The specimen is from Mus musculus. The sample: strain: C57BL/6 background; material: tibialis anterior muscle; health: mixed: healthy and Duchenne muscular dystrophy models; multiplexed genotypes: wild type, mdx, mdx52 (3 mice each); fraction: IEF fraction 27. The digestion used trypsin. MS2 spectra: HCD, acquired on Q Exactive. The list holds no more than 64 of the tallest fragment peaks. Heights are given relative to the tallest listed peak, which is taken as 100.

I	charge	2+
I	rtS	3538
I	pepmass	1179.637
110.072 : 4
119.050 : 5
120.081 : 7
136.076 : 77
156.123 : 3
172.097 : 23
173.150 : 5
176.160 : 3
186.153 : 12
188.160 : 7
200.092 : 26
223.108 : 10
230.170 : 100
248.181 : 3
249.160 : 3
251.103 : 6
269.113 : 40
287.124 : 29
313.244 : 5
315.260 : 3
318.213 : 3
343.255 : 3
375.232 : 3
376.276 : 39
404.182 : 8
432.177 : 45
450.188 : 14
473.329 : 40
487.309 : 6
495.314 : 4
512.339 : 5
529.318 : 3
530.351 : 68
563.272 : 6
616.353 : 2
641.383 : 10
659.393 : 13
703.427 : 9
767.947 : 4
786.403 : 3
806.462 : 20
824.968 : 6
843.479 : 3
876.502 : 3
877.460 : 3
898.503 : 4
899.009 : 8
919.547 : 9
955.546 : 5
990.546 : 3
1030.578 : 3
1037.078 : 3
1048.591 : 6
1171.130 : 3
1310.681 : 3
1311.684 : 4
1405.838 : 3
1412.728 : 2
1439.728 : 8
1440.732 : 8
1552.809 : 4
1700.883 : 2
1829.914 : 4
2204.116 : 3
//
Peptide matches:
1. [TMT6plex]-VSYIFNEK[Succinyl]EIFEGPK[TMT6plex] (0.85)
Formula: C105[13C]8H170N20[15N]2O32
Calculated monoisotopic mass: 2357.2561 Da
Bonds covered: 7 of 14
From protein: Myomesin-1 (Myom1, Q62234)
Location: 1257-1271
Species: Mus musculus
Ion assignments:
- 376.276: y1+
- 473.329: y2+
- 530.351: y3+
- 659.393: y4+
- 806.462: y5+
- 919.547: y6+
- 1048.591: y7+
- 1310.681: b8+
- 1439.728: b9+
- 1552.809: b10+
- 512.339: y3-H2O+
- 641.383: y4-H2O+
- 1030.578: y7-H2O+
- 1171.130: p-NH3++
- 120.081: F immonium
- 136.076: Y immonium
- 230.170: intact tag
- 1311.684: b8+ isotope
- 1440.732: b9+ isotope